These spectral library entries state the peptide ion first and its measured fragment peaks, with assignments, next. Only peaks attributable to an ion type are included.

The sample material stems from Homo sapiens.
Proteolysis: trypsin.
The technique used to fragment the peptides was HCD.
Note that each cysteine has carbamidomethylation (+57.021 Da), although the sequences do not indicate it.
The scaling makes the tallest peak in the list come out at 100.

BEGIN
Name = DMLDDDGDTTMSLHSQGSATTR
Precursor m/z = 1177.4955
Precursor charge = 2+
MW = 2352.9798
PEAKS
175.118:10% = y(1), 219.079:10% = a(2), 247.074:38% = b(2), 592.302:60% = y(6), 720.362:19% = y(7)
730.350:14% = y(14)-H2O++, 807.392:94% = y(8), 825.381:67% = y(16)++, 877.280:19% = b(8), 940.403:36% = y(18)++
944.452:100% = y(9), 1119.974:13% = y(21)++, 1144.569:60% = y(11), 1168.479:41% = p-H2O++, 1168.978:72% = p-NH3++
1376.653:15% = y(13), 1477.698:36% = y(14), 1762.683:14% = b(16)
END
Estimated probability: 99%

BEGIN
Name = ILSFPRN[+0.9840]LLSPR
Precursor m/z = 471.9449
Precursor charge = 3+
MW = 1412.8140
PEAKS
120.081:10% = Imm-F, 175.119:5% = y(1), 199.180:32% = a(2), 201.123:2% = LS internal, 207.112:6% = SF-CO internal
227.175:7% = b(2), 235.107:2% = SF internal, 255.144:7% = y(2)-NH3, 272.171:3% = y(2), 342.178:2% = y(3)-NH3
359.202:2% = y(3), 468.766:5% = y(8)-NH3++, 477.279:6% = y(8)++, 488.263:2% = SFPR internal, 542.298:2% = y(9)-NH3++
550.813:5% = y(9)++, 585.374:21% = y(5), 594.328:100% = y(10)++, 641.866:5% = y(11)-H2O++, 650.870:44% = y(11)++
700.397:5% = y(6), 936.523:4% = y(8)-NH3
END
Estimated probability: 99%

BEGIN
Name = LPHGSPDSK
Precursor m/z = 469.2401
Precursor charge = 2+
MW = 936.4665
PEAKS
129.102:38% = y(1)-H2O, 130.086:14% = y(1)-NH3, 147.113:20% = y(1), 183.149:13% = a(2), 195.088:19% = HG internal
207.124:6% = PH-CO internal, 211.145:9% = b(2), 213.087:5% = PD internal, 216.134:14% = y(2)-H2O, 217.118:3% = y(2)-NH3
234.145:100% = y(2), 235.119:22% = PH internal, 264.110:4% = HGS-H2O internal, 282.120:16% = HGS internal, 292.141:3% = PHG internal
300.119:6% = SPD internal, 330.192:7% = b(3)-H2O, 348.203:10% = b(3), 355.168:6% = y(7)-H2O++, 364.172:43% = y(7)++
379.173:7% = PHGS internal, 403.693:10% = y(8)-H2O++, 405.225:4% = b(4), 412.699:17% = y(8)++, 428.215:4% = y(4)-H2O
446.225:23% = y(4), 492.257:4% = b(5), 533.256:12% = y(5), 572.267:9% = y(6)-H2O, 590.279:44% = y(6)
591.252:17% = PHGSPD internal, 686.330:3% = b(7)-H2O, 704.337:5% = b(7), 709.328:7% = y(7)-H2O, 727.338:28% = y(7)
824.389:7% = y(8)
END
Estimated probability: 99%

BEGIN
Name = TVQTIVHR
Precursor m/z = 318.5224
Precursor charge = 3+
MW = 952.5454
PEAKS
101.071:14% = Imm-Q, 110.072:7% = Imm-H, 112.087:2% = Imm-R-NH3, 156.593:1% = y(2)++, 173.128:100% = a(2)
175.119:27% = y(1), 183.113:1% = b(2)-H2O, 201.123:9% = b(2), 202.119:1% = QT-CO internal, 206.127:3% = y(3)++
212.103:6% = QT-H2O internal, 228.134:5% = VQ internal, 230.114:5% = QT internal, 262.669:3% = y(4)++, 294.167:3% = y(2)-H2O
295.151:3% = y(2)-NH3, 304.187:1% = y(5)-H2O++, 312.177:27% = y(2), 313.192:3% = y(5)++, 368.216:44% = y(6)-H2O++
368.707:22% = y(6)-NH3++, 377.222:3% = y(6)++, 394.220:3% = y(3)-NH3, 411.246:38% = y(3), 426.756:2% = y(7)++
524.330:25% = y(4), 607.366:1% = y(5)-H2O, 625.378:21% = y(5), 736.409:3% = y(6)-NH3, 753.436:2% = y(6)
END
Estimated probability: 99%